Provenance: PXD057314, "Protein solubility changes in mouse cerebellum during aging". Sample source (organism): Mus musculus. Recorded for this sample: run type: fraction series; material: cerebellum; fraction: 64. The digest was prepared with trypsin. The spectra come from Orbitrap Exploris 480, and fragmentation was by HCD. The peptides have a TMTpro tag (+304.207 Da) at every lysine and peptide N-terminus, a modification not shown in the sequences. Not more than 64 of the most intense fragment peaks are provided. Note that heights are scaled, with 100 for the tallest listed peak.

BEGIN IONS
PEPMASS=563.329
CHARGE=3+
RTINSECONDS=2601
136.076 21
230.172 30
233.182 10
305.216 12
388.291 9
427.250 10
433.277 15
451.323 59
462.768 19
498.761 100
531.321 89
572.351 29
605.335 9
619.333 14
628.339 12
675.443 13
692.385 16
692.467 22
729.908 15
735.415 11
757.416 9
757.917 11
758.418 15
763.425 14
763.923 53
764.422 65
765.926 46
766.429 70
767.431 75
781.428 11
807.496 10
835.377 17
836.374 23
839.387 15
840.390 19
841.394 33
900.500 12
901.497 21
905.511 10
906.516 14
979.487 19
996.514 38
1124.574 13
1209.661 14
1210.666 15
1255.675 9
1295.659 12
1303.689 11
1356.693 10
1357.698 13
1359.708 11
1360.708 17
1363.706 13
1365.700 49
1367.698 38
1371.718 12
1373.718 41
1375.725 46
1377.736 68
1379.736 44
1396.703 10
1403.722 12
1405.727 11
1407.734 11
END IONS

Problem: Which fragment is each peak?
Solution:
- 498.76: b5^2
- 451.32: y1
- 996.51: b5
- 572.35: b2-NH3
- 692.47: y3
- 136.08: imm. Y
- 979.49: b5-NH3
- 433.28: b1
- 619.33: b7^2
- 675.44: y3-NH3
- 1124.57: b6
- 305.22: cleaved tag
- 735.42: b3-NH3
- 807.50: y4

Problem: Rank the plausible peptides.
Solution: QRYEDQLK
Estimated probability: 99%

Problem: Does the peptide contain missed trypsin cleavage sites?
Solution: The chain stayed uncut after R2, which makes 1.

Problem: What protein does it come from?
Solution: ATPase family AAA domain-containing protein 3A (Atad3a, Q925I1), residues 138 to 145.